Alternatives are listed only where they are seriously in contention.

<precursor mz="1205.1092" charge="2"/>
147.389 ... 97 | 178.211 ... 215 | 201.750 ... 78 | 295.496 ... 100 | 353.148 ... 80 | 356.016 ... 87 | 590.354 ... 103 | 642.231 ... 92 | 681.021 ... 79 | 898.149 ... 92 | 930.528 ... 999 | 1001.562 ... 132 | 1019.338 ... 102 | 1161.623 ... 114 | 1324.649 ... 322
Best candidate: LADSPFVQQVYC(+57.02)APGSVGIATTK (prob. 60%)
Neutral mass: 2408.204 Da
Peaks accounted for: y6 = 590.354 | y10 = 930.528 | y11 = 1001.562 | y13 = 1324.649

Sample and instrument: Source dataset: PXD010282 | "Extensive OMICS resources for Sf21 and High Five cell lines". The study covers Spodoptera frugiperda and Trichoplusia ni. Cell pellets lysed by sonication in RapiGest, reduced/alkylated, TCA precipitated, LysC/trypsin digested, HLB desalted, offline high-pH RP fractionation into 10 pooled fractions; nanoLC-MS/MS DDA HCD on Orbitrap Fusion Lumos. Experimental condition: strain: High Five; material: cells; extract: tryptic peptides, high pH reversed-phase prefractionated; method: MaxQuant Andromeda peak list, HCD FTMS. Peptides were produced with trypsin as the protease. Fragment m/z values are singly charged equivalents where a charge could be assigned, and as recorded otherwise.